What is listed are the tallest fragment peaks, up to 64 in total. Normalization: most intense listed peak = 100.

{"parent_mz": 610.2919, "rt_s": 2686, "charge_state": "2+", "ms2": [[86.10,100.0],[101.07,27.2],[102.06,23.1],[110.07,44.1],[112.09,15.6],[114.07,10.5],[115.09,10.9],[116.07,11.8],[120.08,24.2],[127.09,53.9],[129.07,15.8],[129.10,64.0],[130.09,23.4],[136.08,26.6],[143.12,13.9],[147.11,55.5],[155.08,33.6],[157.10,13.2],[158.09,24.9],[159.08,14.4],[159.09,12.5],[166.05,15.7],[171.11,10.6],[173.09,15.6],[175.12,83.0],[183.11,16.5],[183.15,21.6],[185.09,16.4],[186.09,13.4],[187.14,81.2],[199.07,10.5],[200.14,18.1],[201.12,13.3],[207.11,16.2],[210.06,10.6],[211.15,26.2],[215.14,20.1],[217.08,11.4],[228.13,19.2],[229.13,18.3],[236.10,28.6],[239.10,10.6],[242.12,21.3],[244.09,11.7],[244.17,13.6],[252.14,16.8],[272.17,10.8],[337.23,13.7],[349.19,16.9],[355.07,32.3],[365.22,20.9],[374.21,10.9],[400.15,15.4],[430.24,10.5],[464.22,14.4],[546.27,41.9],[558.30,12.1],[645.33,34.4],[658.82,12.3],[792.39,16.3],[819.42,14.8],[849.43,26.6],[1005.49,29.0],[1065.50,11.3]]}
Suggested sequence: GPSEGFSGAPSAR
P(correct): 99%
PTMs: none; Calculated mass: 1218.5629 Da; Error: +5.2 ppm; Matched intensity: 27%; From protein: Protein transport protein sec-16A.1 (sec-16A.1, P34643); Observed mass: 1218.569 Da; Order not fixed by the main ion series: G1-P2, G8-A9, P10-A12
Ions assigned: imm. E 102.06, imm. R-NH3 112.09, imm. F 120.08, a2 127.09, b2 155.08, y1-NH3 158.09, y1 175.12, y2-NH3 229.13, b3 242.12, y4 430.24, y6 558.30, y7 645.33, y8 792.39, y9 849.43, y11 1065.50

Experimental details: Organisms in this study: Caenorhabditis elegans and Homo sapiens. Protein digestion was performed with trypsin. MS/MS on Q Exactive HF, fragmentation by HCD.